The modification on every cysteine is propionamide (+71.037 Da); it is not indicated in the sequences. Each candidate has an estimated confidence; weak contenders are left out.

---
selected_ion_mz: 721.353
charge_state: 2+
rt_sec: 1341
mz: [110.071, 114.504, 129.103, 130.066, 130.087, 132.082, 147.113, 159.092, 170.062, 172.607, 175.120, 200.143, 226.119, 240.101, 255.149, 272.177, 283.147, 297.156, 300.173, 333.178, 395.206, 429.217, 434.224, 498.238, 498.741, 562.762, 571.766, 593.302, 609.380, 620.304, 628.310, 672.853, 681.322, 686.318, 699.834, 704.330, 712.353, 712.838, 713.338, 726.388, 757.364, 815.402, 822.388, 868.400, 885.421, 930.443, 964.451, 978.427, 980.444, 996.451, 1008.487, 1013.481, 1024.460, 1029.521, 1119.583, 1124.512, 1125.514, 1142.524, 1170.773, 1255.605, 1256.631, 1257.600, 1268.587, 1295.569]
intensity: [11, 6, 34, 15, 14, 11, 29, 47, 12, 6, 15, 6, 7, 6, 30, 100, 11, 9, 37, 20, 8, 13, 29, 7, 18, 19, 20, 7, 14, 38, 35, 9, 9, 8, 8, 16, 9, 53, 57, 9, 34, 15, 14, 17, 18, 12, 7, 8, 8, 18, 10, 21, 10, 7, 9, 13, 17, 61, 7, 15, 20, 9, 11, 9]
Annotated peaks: 110.07 [immonium H], 129.10 [y1-H2O], 130.09 [y1-NH3], 147.11 [y1], 159.09 [immonium W], 272.18 [a2], 300.17 [b2], 333.18 [y3], 429.22 [b3], 434.22 [y4], 498.24 [y8-H2O^2], 562.76 [y9-H2O^2], 571.77 [y9^2], 620.30 [y5], 628.31 [y10^2], 712.35 [precursor-H2O^2], 712.84 [precursor-NH3^2], 713.34 [precursor-NH3^2 isotope], 757.36 [y6], 822.39 [b6], 868.40 [y7-NH3], 885.42 [y7], 996.45 [y8-NH3], 1013.48 [y8], 1124.51 [y9-H2O], 1125.51 [y9-H2O isotope], 1142.52 [y9], 1255.61 [y10], 1295.57 [b10]
Best candidate: WLEQQHWTGEK
Probability correct: 0.99
Mods: none; Calculated mass: 1440.6786 Da; Bond coverage: 9 of 10; Protein match: Transglycosylase SLT domain-containing protein (GFC01_11050, A0A6N7ITD8); Protein positions: 124-134; Precursor neutral mass: 1440.691 Da

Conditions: Origin (species): Desulfofundulus sp. TPOSR. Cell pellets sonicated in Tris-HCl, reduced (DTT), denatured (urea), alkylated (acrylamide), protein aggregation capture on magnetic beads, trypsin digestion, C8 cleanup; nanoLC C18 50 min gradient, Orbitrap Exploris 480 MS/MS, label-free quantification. The digestion used trypsin. Fragmentation by HCD; spectra measured on Orbitrap Exploris 480.